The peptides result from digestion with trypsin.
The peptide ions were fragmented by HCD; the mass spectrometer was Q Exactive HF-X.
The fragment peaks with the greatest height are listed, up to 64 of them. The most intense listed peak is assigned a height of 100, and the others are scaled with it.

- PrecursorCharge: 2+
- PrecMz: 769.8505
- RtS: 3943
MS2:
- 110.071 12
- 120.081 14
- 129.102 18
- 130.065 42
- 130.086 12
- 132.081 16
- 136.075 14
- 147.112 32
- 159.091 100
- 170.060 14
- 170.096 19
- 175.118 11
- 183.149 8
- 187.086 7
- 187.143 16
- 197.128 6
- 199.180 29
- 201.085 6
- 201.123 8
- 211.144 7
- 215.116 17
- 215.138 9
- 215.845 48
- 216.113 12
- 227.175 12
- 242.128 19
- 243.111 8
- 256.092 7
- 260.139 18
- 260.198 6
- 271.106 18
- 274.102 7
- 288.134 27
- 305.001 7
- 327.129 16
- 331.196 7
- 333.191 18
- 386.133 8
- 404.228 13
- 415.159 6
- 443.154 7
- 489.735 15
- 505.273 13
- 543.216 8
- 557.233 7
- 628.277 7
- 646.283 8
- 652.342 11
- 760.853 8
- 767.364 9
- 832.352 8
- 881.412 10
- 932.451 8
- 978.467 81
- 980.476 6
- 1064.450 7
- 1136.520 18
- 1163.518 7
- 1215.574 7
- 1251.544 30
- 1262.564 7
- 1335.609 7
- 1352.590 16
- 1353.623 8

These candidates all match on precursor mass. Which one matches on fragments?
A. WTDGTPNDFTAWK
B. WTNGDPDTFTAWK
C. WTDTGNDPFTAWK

Candidate A, WTDGTPNDFTAWK.

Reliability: 0.99
Ion assignments: {"Imm-F": 120.081, "y(1)-H2O": 129.102, "y(1)-NH3": 130.086, "y(1)": 147.112, "Imm-W": 159.091, "internal TDG-H2O": 256.092, "a(2)": 260.139, "internal TDG": 274.102, "b(2)": 288.134, "internal PND": 327.129, "y(2)": 333.191, "y(3)": 404.228, "y(8)++": 489.735, "y(4)": 505.273, "b(5)-H2O": 543.216, "internal PNDFTA": 646.283, "y(5)": 652.342, "precursor-H2O++": 760.853, "y(6)": 767.364, "y(7)": 881.412, "y(8)": 978.467, "y(10)": 1136.520, "y(11)": 1251.544, "y(12)": 1352.590}